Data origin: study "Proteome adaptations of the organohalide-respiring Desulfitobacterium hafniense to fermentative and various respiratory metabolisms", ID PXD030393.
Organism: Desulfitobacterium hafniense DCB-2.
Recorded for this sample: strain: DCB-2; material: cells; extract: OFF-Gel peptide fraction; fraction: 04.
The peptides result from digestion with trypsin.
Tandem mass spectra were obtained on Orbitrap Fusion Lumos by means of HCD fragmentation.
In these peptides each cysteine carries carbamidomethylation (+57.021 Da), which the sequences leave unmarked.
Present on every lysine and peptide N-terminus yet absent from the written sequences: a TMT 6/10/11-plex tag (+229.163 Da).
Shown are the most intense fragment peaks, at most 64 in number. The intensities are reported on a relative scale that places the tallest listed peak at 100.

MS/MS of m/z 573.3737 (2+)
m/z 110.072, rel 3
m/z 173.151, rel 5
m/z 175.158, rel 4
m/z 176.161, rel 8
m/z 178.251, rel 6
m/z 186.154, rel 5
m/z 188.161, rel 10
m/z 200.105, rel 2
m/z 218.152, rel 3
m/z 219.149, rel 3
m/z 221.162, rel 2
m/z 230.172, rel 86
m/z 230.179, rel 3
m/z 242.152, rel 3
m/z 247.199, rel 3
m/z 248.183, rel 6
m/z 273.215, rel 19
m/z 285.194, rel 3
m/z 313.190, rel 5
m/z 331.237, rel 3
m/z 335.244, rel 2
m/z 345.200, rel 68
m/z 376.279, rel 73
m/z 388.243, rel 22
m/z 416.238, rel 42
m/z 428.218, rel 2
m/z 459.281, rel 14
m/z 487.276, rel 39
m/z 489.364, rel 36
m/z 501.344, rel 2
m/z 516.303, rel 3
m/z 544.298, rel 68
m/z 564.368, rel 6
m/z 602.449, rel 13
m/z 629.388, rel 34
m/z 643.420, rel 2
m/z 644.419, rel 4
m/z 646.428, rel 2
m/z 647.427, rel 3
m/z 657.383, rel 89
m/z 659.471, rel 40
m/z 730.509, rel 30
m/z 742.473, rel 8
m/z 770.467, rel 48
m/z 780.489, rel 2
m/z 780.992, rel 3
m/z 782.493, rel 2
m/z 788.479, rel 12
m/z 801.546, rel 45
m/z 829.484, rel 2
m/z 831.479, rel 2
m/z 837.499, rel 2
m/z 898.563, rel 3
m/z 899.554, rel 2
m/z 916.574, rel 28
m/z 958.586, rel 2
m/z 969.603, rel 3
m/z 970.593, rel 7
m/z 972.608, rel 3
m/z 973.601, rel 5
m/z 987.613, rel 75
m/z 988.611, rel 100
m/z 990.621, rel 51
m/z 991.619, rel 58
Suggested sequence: DAAGLIK
Conf.: confident, 99%
Runners-up: none
Formula: C46[13C]8H94N10[15N]2O14 | Theoretical neutral mass: 1144.7222 Da | Mass error: +9.3 ppm | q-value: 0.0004 | Protein's organism: Desulfitobacterium hafniense | Precursor neutral mass: 1144.733 Da
Explained peaks:
m/z 110.072, rel 3, assignment none
m/z 173.151, rel 5, assignment none
m/z 175.158, rel 4, assignment none
m/z 176.161, rel 8, assignment none
m/z 178.251, rel 6, assignment none
m/z 186.154, rel 5, assignment none
m/z 188.161, rel 10, assignment none
m/z 200.105, rel 2, assignment internal-AAG
m/z 218.152, rel 3, assignment none
m/z 219.149, rel 3, assignment none
m/z 221.162, rel 2, assignment none
m/z 230.172, rel 86, assignment intact tag
m/z 230.179, rel 3, assignment none
m/z 242.152, rel 3, assignment internal-AGL
m/z 247.199, rel 3, assignment none
m/z 248.183, rel 6, assignment none
m/z 273.215, rel 19, assignment none
m/z 285.194, rel 3, assignment none
m/z 313.190, rel 5, assignment internal-AAGL
m/z 331.237, rel 3, assignment none
m/z 335.244, rel 2, assignment none
m/z 345.200, rel 68, assignment b1
m/z 376.279, rel 73, assignment y1
m/z 388.243, rel 22, assignment a2
m/z 416.238, rel 42, assignment b2
m/z 428.218, rel 2, assignment none
m/z 459.281, rel 14, assignment a3
m/z 487.276, rel 39, assignment b3
m/z 489.364, rel 36, assignment y2
m/z 501.344, rel 2, assignment none
m/z 516.303, rel 3, assignment a4
m/z 544.298, rel 68, assignment b4
m/z 564.368, rel 6, assignment parent-H2O++
m/z 602.449, rel 13, assignment y3
m/z 629.388, rel 34, assignment a5
m/z 643.420, rel 2, assignment none
m/z 644.419, rel 4, assignment none
m/z 646.428, rel 2, assignment none
m/z 647.427, rel 3, assignment none
m/z 657.383, rel 89, assignment b5
m/z 659.471, rel 40, assignment y4
m/z 730.509, rel 30, assignment y5
m/z 742.473, rel 8, assignment a6
m/z 770.467, rel 48, assignment b6
m/z 780.489, rel 2, assignment none
m/z 780.992, rel 3, assignment none
m/z 782.493, rel 2, assignment none
m/z 788.479, rel 12, assignment none
m/z 801.546, rel 45, assignment y6
m/z 829.484, rel 2, assignment none
m/z 831.479, rel 2, assignment none
m/z 837.499, rel 2, assignment none
m/z 898.563, rel 3, assignment none
m/z 899.554, rel 2, assignment none
m/z 916.574, rel 28, assignment none
m/z 958.586, rel 2, assignment none
m/z 969.603, rel 3, assignment none
m/z 970.593, rel 7, assignment none
m/z 972.608, rel 3, assignment none
m/z 973.601, rel 5, assignment none
m/z 987.613, rel 75, assignment none
m/z 988.611, rel 100, assignment none
m/z 990.621, rel 51, assignment none
m/z 991.619, rel 58, assignment none